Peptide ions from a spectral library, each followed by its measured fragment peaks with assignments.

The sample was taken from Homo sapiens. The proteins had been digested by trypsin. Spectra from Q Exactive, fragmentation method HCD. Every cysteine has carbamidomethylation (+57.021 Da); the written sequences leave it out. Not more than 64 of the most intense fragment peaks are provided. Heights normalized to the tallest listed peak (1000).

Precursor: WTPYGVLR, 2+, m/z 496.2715
[70.07,454] imm(P)
[72.08,149] imm(V)
[74.06,28] imm(T)
[78.27,52]
[84.04,37]
[84.08,65]
[86.10,358] imm(L/I)
[101.07,19]
[104.05,20]
[110.07,49]
[118.09,42]
[120.08,210]
[129.10,88]
[130.06,348]
[130.09,20]
[132.08,44]
[136.08,81] imm(Y)
[144.08,38]
[147.11,35]
[157.13,30]
[159.09,216] imm(W)
[170.06,51]
[170.10,95]
[173.13,53]
[175.12,105] y1+
[183.15,25]
[187.09,61]
[188.11,24]
[191.12,24]
[197.11,23]
[198.09,22]
[199.09,34]
[199.18,25]
[201.12,26]
[204.13,22]
[215.12,99]
[215.14,23]
[216.11,83]
[227.08,37]
[233.13,169] PY-CO internal
[242.13,140]
[243.11,55]
[260.14,141] a2+
[261.12,43] PY internal
[271.11,172]
[288.13,105] b2+
[288.20,42] y2+
[318.14,27] PYG internal
[352.71,333] y6++
[389.22,42]
[403.23,34] y7++
[403.74,58]
[417.21,42] PYGV internal
[444.29,300] y4+
[478.75,23]
[574.26,22]
[607.35,308] y5+
[686.39,24]
[687.38,53] y6-NH3+
[704.41,1000] y6+
[709.41,19]
[760.34,35]
[761.45,28]
[805.46,61] y7+
Conf.: firm

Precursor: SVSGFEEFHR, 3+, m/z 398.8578
[84.05,56] imm(E-H2O)
[84.08,59]
[86.10,105]
[87.06,92]
[102.06,46] imm(E)
[104.05,16]
[110.07,60] imm(H)
[112.09,19] imm(R-NH3)
[114.09,97]
[117.07,46] SG-CO internal
[120.08,819] imm(F)
[129.10,113]
[130.09,23]
[136.08,52]
[143.12,16]
[145.06,45] SG internal
[147.11,29]
[157.06,28]
[158.09,19] y1-NH3+
[159.09,22]
[159.11,1000] a2+
[170.06,34]
[173.13,23]
[175.07,20]
[175.12,200] y1+
[177.10,107] GF-CO internal
[187.11,145] b2+
[199.07,28]
[201.12,19]
[203.07,19]
[205.10,39] GF internal
[223.11,15]
[247.11,18]
[249.12,58] FE-CO internal
[277.12,60] FE internal
[292.13,52] SGF internal
[295.15,21] y2-NH3+
[312.18,96] y2+
[327.21,20]
[350.16,58] y5-H2O++
[359.17,22] y5++
[372.71,23]
[385.26,38]
[414.69,24]
[421.17,15] SGFE internal
[430.22,17]
[432.70,72] y6++
[452.21,15] y7-H2O++
[458.25,17]
[459.25,177] y3+
[461.21,51] y7++
[495.28,16]
[504.73,65] y8++
[523.27,17]
[523.76,22]
[530.24,21]
[562.34,22]
[570.28,26] y4-H2O+
[571.27,18]
[588.29,275] y4+
[699.32,63] y5-H2O+
[717.33,336] y5+
[864.40,69] y6+
[921.42,44] y7+
Conf.: firm

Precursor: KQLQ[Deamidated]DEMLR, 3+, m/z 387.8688
[84.04,460] imm(E-H2O)
[84.08,541] imm(K-NH3)
[86.10,1000] imm(L/I)
[88.04,131] imm(D)
[101.07,109] imm(Q)
[101.11,44] a1+
[102.06,592] imm(E)
[104.05,314] imm(M)
[110.07,97]
[115.09,45]
[116.07,43]
[120.08,133] b2-H2O++
[129.10,380]
[130.05,156]
[130.09,61]
[131.08,183]
[136.08,156]
[145.10,282]
[147.11,94]
[156.11,44]
[157.13,120]
[158.09,80] y1-NH3+
[159.08,74]
[167.08,45]
[173.09,100]
[173.13,50]
[175.12,656] y1+
[185.13,89]
[185.16,126]
[197.13,58]
[197.16,73]
[201.12,59]
[217.08,61] Q[Deamidated]D-CO internal
[217.14,61]
[222.12,52]
[227.07,86]
[239.15,98] b2-H2O+
[240.13,142] b2-NH3+
[242.15,55] QL internal
[245.08,116] Q[Deamidated]D internal
[257.16,80] b2+
[271.18,125] y2-NH3+
[288.20,815] y2+
[352.23,78] b3-H2O+
[353.22,76] b3-NH3+
[355.07,115]
[370.24,209] b3+
[402.74,175]
[419.24,670] y3+
[499.29,89] b4+
[530.27,189] y4-H2O+
[548.29,215] y4+
[563.37,161]
[589.34,126]
[596.30,58] b5-H2O+
[614.31,183] b5+
[620.38,49]
[663.31,153] y5+
[675.40,46]
[702.43,47]
[707.41,89]
[743.35,65] b6+
[750.38,50]
[804.46,76]
Conf.: firm